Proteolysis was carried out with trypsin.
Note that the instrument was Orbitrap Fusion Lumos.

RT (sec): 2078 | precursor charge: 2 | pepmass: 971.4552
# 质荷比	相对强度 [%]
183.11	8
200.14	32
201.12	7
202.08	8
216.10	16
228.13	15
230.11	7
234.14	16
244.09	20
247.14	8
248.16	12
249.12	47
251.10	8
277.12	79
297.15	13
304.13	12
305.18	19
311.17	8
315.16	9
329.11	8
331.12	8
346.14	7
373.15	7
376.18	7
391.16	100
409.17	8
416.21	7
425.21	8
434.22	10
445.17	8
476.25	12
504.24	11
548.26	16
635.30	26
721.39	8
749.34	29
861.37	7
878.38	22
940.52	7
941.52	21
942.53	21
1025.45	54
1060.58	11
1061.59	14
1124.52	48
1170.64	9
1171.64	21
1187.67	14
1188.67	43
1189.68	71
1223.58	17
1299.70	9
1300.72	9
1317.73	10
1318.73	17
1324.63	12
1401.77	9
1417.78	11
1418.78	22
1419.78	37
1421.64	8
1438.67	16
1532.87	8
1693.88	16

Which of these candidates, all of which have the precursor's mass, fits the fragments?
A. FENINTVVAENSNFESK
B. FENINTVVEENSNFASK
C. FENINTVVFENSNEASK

C

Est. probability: 0.99
Annotated peaks: 391.16 [b(3)]; 277.12 [b(2)]; 1025.45 [y(9)]; 1124.52 [y(10)]; 249.12 [a(2)]; 200.14 [int. NI-CO]; 749.34 [y(7)]; 635.30 [y(6)]; 878.38 [y(8)]; 244.09 [int. EN]; 305.18 [y(3)]; 1223.58 [y(11)]; 216.10 [int. NT]; 234.14 [y(2)]; 1438.67 [y(13)]; 548.26 [y(5)]; 228.13 [int. NI]; 297.15 [int. NTV-H2O]; 1324.63 [y(12)]; 476.25 [a(4)]; 504.24 [b(4)]; 434.22 [y(4)]; 315.16 [int. NTV]; 247.14 [int. VF]; 445.17 [int. ENSN]; 1421.64 [y(13)-NH3]; 183.11 [int. TV-H2O]; 202.08 [int. NS]; 331.12 [int. ENS]; 376.18 [int. VFE]; 201.12 [int. TV]; 416.21 [y(4)-H2O]; 373.15 [b(3)-H2O]